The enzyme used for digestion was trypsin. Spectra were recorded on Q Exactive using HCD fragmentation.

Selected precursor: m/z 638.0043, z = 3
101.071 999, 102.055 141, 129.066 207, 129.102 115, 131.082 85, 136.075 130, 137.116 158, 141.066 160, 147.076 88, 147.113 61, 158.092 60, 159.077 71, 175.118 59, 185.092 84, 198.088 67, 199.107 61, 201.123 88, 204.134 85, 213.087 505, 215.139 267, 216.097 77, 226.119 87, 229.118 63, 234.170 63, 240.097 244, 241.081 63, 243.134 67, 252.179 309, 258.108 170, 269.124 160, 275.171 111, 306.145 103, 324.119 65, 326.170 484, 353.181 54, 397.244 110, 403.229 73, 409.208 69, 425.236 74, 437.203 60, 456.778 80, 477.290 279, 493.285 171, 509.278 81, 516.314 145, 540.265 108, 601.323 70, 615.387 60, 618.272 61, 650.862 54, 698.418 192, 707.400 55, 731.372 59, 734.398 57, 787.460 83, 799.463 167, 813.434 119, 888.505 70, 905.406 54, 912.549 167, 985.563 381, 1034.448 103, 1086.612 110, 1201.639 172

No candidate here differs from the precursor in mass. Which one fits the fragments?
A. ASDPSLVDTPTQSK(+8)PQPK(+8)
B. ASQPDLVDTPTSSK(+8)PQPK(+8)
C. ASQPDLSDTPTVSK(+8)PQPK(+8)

Answer: B
Ion types: b and y; matched: 3 for A, 13 for B and 6 for C.

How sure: high
Ion assignments: immonium Q 101.071; a2 131.082; y1-18 137.116; b2-18 141.066; b2 159.077; y2-18 234.170; y2 252.179; b3-18 269.124; int(PDL) 326.170; int(PDLV) 425.236; y4 477.290; y9^2 493.285; int(PTSSK(+8)) 509.278; int(PDLVD) 540.265; y11^2 601.323; y12^2 650.862; y13^2 707.400; y7 787.460; y15^2 813.434; y8 888.505; y9 985.563; y10 1086.612; y11 1201.639